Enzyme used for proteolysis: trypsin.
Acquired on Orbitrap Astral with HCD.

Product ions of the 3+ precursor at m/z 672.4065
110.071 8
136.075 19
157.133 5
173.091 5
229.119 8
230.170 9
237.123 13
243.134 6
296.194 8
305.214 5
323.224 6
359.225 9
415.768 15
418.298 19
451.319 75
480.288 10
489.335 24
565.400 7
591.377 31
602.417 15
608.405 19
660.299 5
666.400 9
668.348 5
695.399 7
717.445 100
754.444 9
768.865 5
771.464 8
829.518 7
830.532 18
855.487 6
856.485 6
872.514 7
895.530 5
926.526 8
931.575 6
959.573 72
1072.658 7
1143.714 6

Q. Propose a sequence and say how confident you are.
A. [+304.2071]-LALDIEIATYR[+0.9840]K[+304.2071], probability 0.90

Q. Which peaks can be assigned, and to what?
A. b4 717.45 | y1 451.32 | b6 959.57 | y2-NH3 591.38 | b2 489.34 | b1 418.30 | y2 608.41 | imm. Y 136.08 | b5 830.53 | b3 602.42 | p-H2O^3+ 666.40 | y3-NH3 754.44 | y2-NH3^2+ 296.19 | y5-NH3 926.53 | internal LD 229.12 | y3 771.46 | y4 872.51 | b7 1072.66 | y4-NH3 M+1 856.49 | internal IE 243.13 | y4-NH3 855.49 | a6 931.58 | intact tag 305.21 | internal AT 173.09

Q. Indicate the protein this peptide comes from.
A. Keratin, type II cytoskeletal 7 (KRT7, P08729), residues 383 to 394 (shared; other genes: 4).

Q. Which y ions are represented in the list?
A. y1, y2, y3 and y4.

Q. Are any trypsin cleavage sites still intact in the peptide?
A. It has none.

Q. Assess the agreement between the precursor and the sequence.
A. Calculated m/z 672.4059 implies an error of +0.8 ppm.